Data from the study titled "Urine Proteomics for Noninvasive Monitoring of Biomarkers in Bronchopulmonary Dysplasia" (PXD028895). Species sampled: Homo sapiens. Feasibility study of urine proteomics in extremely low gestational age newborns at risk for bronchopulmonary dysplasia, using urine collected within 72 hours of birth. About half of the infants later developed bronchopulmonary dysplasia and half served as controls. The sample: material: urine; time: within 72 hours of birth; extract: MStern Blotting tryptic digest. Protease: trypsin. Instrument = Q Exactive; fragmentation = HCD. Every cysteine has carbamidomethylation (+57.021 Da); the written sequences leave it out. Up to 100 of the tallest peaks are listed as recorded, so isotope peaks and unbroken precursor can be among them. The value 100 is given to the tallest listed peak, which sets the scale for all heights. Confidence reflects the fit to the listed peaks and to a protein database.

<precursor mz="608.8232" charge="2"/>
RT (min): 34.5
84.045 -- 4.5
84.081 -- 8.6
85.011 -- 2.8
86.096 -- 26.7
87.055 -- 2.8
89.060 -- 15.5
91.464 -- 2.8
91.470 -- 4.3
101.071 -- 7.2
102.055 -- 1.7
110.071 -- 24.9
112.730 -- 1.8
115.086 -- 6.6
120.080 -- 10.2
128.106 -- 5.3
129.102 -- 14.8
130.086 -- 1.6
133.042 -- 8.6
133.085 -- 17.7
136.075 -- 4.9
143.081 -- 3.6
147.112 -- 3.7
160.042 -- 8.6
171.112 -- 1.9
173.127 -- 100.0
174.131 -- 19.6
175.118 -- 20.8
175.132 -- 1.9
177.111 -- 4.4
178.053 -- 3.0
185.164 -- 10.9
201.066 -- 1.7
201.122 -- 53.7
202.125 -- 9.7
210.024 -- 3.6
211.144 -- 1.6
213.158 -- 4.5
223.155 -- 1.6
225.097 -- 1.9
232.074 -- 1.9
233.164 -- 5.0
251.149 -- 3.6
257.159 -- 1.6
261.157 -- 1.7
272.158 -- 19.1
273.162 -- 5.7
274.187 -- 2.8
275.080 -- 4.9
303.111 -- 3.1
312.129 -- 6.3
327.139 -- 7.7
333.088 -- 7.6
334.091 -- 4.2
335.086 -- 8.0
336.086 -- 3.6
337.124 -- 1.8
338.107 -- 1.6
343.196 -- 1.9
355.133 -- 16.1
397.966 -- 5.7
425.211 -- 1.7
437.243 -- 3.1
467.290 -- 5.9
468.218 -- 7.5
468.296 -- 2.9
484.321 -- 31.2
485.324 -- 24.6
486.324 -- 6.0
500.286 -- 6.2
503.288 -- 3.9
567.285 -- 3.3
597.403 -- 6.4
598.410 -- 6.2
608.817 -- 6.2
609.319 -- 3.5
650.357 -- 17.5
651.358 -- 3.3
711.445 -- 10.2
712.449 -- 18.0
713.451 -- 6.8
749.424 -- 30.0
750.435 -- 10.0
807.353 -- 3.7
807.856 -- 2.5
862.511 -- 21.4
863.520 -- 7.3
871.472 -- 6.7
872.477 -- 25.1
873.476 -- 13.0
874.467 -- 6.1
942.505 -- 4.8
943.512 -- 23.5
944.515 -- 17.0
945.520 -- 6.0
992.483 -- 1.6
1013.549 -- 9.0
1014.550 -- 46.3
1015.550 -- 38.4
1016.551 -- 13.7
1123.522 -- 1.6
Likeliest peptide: (+43.01)-SSHLVFINTR, low, 60%
Measured neutral mass: 1215.632 Da
Explained peaks: y1 175.118, y4 503.288, y5 650.357, y6 749.424, y7 862.511, y8^2 500.286, b3 355.133, b4 468.218, b5 567.285, b3-H2O 337.124, a3 327.139, prec^2 608.817, imm. L/I 86.096, imm. N 87.055, imm. H 110.071, imm. F 120.080, prec^2 isotope 609.319, y5 isotope 651.358, y7 isotope 863.520